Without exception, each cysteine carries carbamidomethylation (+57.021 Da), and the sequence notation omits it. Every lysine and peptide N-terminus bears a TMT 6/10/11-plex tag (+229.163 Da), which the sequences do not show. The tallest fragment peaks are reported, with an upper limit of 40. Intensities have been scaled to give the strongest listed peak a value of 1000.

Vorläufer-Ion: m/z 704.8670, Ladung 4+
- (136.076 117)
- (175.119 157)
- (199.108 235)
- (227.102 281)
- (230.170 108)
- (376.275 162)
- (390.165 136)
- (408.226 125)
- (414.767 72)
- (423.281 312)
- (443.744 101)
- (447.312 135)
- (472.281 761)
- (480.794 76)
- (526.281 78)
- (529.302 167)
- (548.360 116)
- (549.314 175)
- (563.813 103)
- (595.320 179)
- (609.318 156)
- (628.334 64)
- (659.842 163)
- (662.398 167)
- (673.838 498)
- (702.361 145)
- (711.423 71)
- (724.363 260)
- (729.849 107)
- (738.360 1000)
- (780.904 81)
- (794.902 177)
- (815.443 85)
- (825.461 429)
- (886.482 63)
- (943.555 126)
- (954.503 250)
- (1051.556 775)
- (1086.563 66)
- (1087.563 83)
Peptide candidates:
  RVFIM[Oxidation]DNCEELIPEYLNFIR	90%
PTMs: oxidation on M5
Chemical formula: C124[13C]4H199N30[15N]O36S2
Calculated monoisotopic mass: 2815.4240 Da
Matched intensity: 30%
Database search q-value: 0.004
What each peak is: Y immonium = 136.08, y1 = 175.12, tag ion = 230.17, int(PEY) = 390.17, y8++ = 526.28, y4 = 549.31, y5 = 662.40, y6 = 825.46, b6-CH4SO = 943.56, y7 = 954.50, y8 = 1051.56

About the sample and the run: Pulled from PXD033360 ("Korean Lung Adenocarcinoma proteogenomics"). Organism(s): Homo sapiens. Experimental condition: material: lung tissue; clinical group: never-smoker lung adenocarcinoma without EGFR or ALK alteration; extract: tryptic peptides, high-pH reversed-phase fraction, global proteome; fraction: 8. The digesting enzyme was trypsin. Instrument used: Q Exactive. Fragmentation used: HCD.